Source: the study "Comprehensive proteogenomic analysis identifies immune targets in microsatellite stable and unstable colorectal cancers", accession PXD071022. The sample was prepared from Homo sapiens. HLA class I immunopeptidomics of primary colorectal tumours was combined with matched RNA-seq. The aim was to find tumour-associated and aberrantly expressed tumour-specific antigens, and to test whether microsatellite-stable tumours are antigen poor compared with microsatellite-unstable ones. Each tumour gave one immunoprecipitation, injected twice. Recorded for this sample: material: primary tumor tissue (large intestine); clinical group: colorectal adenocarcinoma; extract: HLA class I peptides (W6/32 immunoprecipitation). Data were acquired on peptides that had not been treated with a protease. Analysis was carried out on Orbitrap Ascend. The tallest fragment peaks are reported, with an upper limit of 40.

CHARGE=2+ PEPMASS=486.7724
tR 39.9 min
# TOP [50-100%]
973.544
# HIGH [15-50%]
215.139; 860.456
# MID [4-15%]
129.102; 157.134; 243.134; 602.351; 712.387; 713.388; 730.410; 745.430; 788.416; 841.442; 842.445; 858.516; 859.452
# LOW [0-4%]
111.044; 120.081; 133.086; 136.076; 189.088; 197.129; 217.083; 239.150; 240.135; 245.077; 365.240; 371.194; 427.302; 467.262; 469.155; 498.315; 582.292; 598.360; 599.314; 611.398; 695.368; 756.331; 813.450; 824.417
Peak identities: 602.351 y5; 730.410 y6; 859.452 y7; 243.134 b2; 371.194 b3; 598.360 b5; 841.442 b7; 713.388 y6-NH3; 695.368 b6-NH3; 824.417 b7-NH3; 215.139 a2; 813.450 a7
Leading candidate: LEQKVNEL
Reliability: 98%
Molecular formula: C42H73N11O15 | Monoisotopic mass: 971.5288 Da | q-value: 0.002 | From protein: GRIP and coiled-coil domain-containing protein 2 (GCC2, Q8IWJ2) | Position in protein: 641-648 | Measured neutral mass: 971.530 Da | Order taken from the database: K4-V5, N6-E7